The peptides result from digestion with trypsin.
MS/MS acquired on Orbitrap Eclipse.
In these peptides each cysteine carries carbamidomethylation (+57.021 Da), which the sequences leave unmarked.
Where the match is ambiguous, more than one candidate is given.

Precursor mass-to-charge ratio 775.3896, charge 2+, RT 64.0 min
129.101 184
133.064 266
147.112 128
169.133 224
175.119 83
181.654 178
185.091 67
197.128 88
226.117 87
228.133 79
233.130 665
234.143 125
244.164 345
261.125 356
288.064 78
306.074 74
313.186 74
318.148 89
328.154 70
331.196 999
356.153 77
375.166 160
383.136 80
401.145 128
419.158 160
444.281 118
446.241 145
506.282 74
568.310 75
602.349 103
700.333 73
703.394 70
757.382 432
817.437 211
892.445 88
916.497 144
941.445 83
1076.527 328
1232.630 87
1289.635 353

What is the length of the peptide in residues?
Residue count: 15.

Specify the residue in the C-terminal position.
Lysine [K].

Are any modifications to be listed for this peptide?
Yes, the following: oxidation on M1.

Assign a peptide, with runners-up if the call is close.
M[+15.9949]LGGVCVNTGTIPSK (almost certain, 99%)

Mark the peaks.
331.196 -> y3, 233.130 -> a2, 261.125 -> b2, 1289.635 -> y13, 1076.527 -> y10, 817.437 -> y8, 129.101 -> y1-H2O, 375.166 -> b4, 916.497 -> y9, 147.112 -> y1, 234.143 -> y2, 444.281 -> y4, 602.349 -> y6, 318.148 -> b3, 197.128 -> b2-CH4SO, 1232.630 -> y12, 941.445 -> b10-CH4SO, 228.133 -> int(LGG), 313.186 -> y3-H2O, 703.394 -> y7, 185.091 -> int(PS)